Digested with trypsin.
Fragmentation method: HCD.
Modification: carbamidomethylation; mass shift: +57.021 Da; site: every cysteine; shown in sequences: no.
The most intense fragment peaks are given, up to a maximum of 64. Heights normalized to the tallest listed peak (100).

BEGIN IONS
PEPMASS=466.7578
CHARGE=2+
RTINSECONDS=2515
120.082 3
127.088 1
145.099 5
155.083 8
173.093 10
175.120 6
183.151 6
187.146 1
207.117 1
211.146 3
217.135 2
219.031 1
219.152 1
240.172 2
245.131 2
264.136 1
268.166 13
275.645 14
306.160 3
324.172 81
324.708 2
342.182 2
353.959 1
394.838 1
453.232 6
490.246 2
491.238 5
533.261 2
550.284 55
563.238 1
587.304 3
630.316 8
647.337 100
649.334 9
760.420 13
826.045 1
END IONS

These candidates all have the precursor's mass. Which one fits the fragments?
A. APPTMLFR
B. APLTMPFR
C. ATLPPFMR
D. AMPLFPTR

Answer: C
Matching the b and y ions to the spectrum gives 1 for A, 3 for B, 9 for C and 1 for D.

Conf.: almost certain, 99%
Labelled peaks:
- 647.337: y5+
- 324.172: y5++
- 550.284: y4+
- 275.645: y4++
- 268.166: b3-H2O+
- 760.420: y6+
- 173.093: b2+
- 155.083: b2-H2O+
- 630.316: y5-NH3+
- 175.120: y1+
- 453.232: y3+
- 183.151: LP-CO internal
- 145.099: a2+
- 120.082: immonium F
- 306.160: y2+
- 211.146: LP internal
- 217.135: PF-CO internal
- 533.261: y4-NH3+
- 245.131: PF internal
- 342.182: PPF internal